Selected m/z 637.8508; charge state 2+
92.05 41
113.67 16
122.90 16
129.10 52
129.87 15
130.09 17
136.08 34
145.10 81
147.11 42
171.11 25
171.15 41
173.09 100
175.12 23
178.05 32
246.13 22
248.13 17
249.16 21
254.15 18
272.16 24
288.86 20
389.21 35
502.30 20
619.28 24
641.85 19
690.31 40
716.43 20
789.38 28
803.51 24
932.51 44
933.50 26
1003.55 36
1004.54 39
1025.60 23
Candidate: TAVATDTIINQK, 99%
Calculated monoisotopic mass: 1273.6878 Da
Precursor error: -0.6 ppm
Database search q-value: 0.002
Precursor neutral mass: 1273.687 Da
What each peak is: 129.10 [y1-H2O]; 130.09 [y1-NH3]; 145.10 [a2]; 147.11 [y1]; 171.11 [int AV]; 173.09 [b2]; 254.15 [b3-H2O]; 272.16 [b3]; 389.21 [y3]; 502.30 [y4]; 716.43 [y6]; 932.51 [y8]; 1003.55 [y9]

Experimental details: Conditions of this sample: organism: bacterioplankton community (unclassified bacteria); material: seawater, 0.2-3 µm filter fraction (free-living bacteria); setting: coastal North Sea, 1 m depth, spring phytoplankton bloom; time: sampling day 7; time of day: 9 pm (late); fraction: gel slice 20. Digestion enzyme: trypsin. Mass spectrometer Q Exactive, fragmentation HCD.